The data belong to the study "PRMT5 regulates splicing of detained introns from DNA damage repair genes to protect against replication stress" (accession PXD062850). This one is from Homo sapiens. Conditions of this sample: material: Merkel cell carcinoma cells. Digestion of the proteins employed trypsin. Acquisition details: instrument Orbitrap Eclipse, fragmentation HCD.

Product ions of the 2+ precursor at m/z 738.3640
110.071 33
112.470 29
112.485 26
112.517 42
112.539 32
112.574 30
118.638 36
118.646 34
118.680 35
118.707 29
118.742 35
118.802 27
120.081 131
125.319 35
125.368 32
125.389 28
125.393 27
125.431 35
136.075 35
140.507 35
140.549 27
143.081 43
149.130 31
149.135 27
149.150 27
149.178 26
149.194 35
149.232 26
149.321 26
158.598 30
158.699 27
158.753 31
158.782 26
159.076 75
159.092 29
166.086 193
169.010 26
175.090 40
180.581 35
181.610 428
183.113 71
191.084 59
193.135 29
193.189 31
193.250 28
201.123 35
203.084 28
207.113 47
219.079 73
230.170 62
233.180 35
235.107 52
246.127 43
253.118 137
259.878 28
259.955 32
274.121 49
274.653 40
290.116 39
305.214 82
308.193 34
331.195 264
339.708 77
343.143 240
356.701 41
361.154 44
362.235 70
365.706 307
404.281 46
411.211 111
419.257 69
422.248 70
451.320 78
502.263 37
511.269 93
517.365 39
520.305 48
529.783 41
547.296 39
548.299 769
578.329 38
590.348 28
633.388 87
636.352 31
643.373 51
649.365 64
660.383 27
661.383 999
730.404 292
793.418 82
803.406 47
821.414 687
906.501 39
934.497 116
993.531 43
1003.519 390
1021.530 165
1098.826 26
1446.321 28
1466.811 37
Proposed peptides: {"[+304.2071]-GGELC[+57.0215]LSMASF": "99%"}
Monoisotopic mass: 1474.7121 Da
Mass error: +0.9 ppm
Explained intensity: 58%
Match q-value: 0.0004
Peptide ends: one end was not made by the enzyme
Residues the ladder does not order: M8-A9
Fragment annotation: imm. F at 120.08, internal AS at 159.08, y1 at 166.09, internal MA-CO at 175.09, internal LS-H2O at 183.11, internal SM-CO at 191.08, internal LS at 201.12, internal MA at 203.08, internal SM at 219.08, y2-H2O at 235.11, internal LC[+57.0215]-CO at 246.13, y2 at 253.12, internal LC[+57.0215] at 274.12, internal SMA at 290.12, intact tag at 305.21, internal C[+57.0215]LS-H2O at 343.14, internal C[+57.0215]LS at 361.15, b1 at 362.24, b2 at 419.26, a3 at 520.31, b3 at 548.30, a4 at 633.39, b4-H2O at 643.37, b4 at 661.38, a5 at 793.42, b5-H2O at 803.41, b5 at 821.41, a6 at 906.50, b6 at 934.50, a7 at 993.53, b7-H2O at 1003.52, b7 at 1021.53